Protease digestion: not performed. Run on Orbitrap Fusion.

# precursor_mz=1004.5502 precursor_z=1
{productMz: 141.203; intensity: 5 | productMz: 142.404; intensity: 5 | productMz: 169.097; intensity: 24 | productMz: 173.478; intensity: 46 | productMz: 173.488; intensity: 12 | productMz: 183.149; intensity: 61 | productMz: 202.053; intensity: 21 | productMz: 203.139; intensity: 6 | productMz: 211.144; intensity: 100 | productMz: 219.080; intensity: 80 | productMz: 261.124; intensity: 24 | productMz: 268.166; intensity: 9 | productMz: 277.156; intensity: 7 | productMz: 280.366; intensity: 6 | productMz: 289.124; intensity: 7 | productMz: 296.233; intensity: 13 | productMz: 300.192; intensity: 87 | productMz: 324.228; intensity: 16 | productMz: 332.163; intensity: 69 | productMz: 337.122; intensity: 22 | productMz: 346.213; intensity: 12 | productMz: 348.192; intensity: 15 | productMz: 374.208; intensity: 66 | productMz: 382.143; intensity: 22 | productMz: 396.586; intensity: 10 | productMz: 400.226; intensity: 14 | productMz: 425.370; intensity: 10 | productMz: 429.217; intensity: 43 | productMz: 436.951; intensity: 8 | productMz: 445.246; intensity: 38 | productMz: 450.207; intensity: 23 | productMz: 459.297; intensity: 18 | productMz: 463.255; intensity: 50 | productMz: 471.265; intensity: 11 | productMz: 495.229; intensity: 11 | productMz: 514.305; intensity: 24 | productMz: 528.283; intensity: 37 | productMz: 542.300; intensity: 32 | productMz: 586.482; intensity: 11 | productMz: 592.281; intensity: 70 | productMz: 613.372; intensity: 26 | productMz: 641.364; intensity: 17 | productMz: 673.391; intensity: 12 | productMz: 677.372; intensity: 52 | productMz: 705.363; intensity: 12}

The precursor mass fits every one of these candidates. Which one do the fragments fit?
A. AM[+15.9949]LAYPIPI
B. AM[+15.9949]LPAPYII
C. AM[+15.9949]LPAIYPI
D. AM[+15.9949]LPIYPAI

Select D (AM[+15.9949]LPIYPAI).

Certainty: 0.99
Assigned peaks:
203.139,y2
219.080,b2
268.166,b3-CH4SO
300.192,y3
324.228,int. LPI
332.163,b3
374.208,int. PIY
429.217,b4
445.246,y4-H2O
463.255,y4
471.265,int. M[+15.9949]LPI
514.305,a5
542.300,b5
641.364,b6-CH4SO
673.391,y6
677.372,a6
705.363,b6